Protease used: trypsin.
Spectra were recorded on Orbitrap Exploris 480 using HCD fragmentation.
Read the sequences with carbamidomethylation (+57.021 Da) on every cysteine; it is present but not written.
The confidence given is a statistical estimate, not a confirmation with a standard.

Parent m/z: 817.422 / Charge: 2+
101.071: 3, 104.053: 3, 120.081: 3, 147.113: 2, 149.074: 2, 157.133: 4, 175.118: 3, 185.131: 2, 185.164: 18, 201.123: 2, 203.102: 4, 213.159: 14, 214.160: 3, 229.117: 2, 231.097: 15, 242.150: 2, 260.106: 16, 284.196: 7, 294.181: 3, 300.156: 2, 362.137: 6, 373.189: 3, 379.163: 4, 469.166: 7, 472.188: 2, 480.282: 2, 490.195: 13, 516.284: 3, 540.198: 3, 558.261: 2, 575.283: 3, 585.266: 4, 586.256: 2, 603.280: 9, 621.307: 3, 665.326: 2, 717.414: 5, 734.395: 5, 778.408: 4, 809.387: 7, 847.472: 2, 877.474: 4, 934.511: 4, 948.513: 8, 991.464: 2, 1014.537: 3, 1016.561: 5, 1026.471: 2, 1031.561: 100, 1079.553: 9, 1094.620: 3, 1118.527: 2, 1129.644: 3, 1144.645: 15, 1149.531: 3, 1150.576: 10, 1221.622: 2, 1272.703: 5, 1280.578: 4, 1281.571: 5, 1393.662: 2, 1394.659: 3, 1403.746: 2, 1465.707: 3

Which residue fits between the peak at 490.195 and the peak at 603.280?
A gap of 113.085 fits leucine or isoleucine (L/I), residue mass 113.084.

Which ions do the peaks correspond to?
175.118 is y1 +R, 621.307 is y5, 734.395 is y6 +L, 847.472 is y7 +L, 934.511 is y8 +S, 1031.561 is y9 +P, 516.284 is y9^2, 1144.645 is y10 +L, 1272.703 is y11 +Q, 1403.746 is y12 +M, 231.097 is b2 +TE, 362.137 is b3 +M, 490.195 is b4 +Q, 603.280 is b5 +L, 1014.537 is y9-NH3, 472.188 is b4-H2O, 585.266 is b5-H2O, 586.256 is b5-NH3, 203.102 is a2, 575.283 is a5, 201.123 is int SL, 242.150 is int QL, 260.106 is int MQ, 373.189 is int MQL, 101.071 is imm(Q), 104.053 is imm(M), 120.081 is imm(F)

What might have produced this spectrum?
- TEMQLPSLLNNAFR	very strong, 99%
Likely co-fragmented peptide: LVALDNEDLAIMSAHMQDSVFK, 3+, precursor 816.40. Ions: 147.113 is y1, 213.159 is b2, 284.196 is b3, 294.181 is y2, 480.282 is y4, 991.464 is y8, 1149.531 is y10, 1280.578 is y11, 1393.662 is y12